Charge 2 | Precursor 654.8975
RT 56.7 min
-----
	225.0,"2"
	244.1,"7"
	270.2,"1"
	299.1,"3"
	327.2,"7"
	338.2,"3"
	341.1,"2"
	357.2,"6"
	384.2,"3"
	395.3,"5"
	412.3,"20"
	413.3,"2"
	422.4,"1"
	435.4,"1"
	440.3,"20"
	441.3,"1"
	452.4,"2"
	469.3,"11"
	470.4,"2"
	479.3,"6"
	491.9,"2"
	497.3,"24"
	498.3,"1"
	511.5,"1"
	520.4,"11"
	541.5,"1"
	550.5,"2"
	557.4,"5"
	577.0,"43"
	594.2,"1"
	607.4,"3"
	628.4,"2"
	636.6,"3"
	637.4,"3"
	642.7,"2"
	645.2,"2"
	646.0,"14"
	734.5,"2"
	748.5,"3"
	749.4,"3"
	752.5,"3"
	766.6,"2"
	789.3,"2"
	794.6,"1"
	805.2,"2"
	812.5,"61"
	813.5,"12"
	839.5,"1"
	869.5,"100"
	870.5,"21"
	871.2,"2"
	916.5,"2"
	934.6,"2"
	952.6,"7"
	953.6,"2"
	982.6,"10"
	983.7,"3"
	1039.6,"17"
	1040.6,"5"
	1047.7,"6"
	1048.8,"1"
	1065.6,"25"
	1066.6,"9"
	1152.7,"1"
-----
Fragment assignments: y2 = 244.1; y3 = 357.2; y5 = 557.4; y6 = 628.4; y8 = 812.5; y9 = 869.5; y10 = 982.6; y11 = 1039.6; y11++ = 520.4; y12++ = 577.0; b4 = 327.2; b5 = 440.3; b6 = 497.3; b9 = 752.5; b10 = 839.5; b11 = 952.6; b12 = 1065.6; y4-H2O = 452.4; b6-H2O = 479.3; b11-H2O = 934.6; b12-H2O = 1047.7; a4 = 299.1; a5 = 412.3; a6 = 469.3; precursor-H2O++ = 646.0; b5 isotope = 441.3; b6 isotope = 498.3; y8 isotope = 813.5; y9 isotope = 870.5; b11 isotope = 953.6; y10 isotope = 983.7; y11 isotope = 1040.6; b12-H2O isotope = 1048.8; b12 isotope = 1066.6
ID: GVLGLGPSASILPK
Chance of being right: 99%
Calculated mass: 1307.7813 Da; Precursor error: -0.6 ppm; Explained intensity: 88%; Cleavages seen: 10 of 13; Measured neutral mass: 1307.780 Da

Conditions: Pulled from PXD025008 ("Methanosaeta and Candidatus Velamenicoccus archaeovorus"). Sample details: run type: fraction series; organism: Methanosaeta and Candidatus Velamenicoccus archaeovorus (enrichment culture); material: cells; medium: methanogenic medium with limonene as carbon source; extract: 10 000 S pellet (10kS cells); fraction: gel slice 01. The sample was digested using trypsin. The instrument was LTQ Orbitrap Velos, and the fragmentation method was CID. Fragment m/z values are accurate only to about 0.5.